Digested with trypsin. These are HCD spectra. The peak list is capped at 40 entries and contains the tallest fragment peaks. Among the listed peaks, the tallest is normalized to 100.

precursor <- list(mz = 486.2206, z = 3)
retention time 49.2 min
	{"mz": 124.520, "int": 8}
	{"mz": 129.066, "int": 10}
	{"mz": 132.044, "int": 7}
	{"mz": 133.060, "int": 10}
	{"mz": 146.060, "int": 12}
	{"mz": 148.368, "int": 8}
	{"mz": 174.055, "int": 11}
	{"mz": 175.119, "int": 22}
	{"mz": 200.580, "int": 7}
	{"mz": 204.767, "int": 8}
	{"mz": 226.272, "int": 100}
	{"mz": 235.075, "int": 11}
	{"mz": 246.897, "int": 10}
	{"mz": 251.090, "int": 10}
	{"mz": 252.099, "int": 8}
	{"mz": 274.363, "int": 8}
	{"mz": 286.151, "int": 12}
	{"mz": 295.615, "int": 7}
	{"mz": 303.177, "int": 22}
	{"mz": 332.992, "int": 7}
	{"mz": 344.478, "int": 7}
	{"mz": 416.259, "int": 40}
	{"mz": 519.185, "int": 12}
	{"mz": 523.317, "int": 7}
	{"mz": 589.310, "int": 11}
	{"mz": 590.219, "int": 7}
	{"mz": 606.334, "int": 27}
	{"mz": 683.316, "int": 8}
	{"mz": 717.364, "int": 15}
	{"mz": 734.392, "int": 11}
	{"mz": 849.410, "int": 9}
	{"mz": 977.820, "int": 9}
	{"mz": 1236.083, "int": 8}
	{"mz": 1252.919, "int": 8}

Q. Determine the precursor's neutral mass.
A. Using (m/z − 1.00728) × 3, the mass is 1455.640 Da.

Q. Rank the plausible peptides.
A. SM[Oxidation]QSSADQW[Trp->Kynurenin]LQR
Conf.: 90%

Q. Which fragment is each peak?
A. 175.119 (y1), 303.177 (y2), 416.259 (y3), 606.334 (y4), 734.392 (y5), 849.410 (y6), 235.075 (b2), 286.151 (y2-NH3), 589.310 (y4-NH3), 717.364 (y5-NH3), 519.185 (b5-H2O), 590.219 (b6-H2O)

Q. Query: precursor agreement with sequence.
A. Calculated m/z: 486.2210; error: -0.9 ppm.

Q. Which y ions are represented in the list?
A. y1, y2, y3, y4, y5 and y6.